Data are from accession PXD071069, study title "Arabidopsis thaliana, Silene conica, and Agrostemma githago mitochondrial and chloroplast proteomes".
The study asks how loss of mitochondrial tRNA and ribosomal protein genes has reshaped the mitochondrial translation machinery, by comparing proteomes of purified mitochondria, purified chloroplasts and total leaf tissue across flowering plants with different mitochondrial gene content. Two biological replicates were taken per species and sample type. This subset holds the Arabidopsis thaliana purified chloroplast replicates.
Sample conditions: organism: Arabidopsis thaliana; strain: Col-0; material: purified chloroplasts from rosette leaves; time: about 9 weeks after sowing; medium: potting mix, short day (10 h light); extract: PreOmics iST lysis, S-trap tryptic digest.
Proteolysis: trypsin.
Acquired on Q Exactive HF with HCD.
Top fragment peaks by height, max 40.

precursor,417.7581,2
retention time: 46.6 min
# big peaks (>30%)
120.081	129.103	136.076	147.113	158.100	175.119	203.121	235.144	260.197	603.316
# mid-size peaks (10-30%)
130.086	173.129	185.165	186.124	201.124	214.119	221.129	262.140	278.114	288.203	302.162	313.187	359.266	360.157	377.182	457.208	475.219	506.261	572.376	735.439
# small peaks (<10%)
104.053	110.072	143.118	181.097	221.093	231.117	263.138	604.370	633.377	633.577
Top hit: VYNVVLK
Confidence in the match: high
Modified residues: none
Cleavages seen: 6 of 6
Fragment ions:
y1-H2O+: 129.103
y1-NH3+: 130.086
immonium Y: 136.076
y1+: 147.113
a2+: 235.144
y2+: 260.197
b2+: 263.138
int. NVV: 313.187
y3+: 359.266
b3-NH3+: 360.157
b3+: 377.182
y5+: 572.376
y6+: 735.439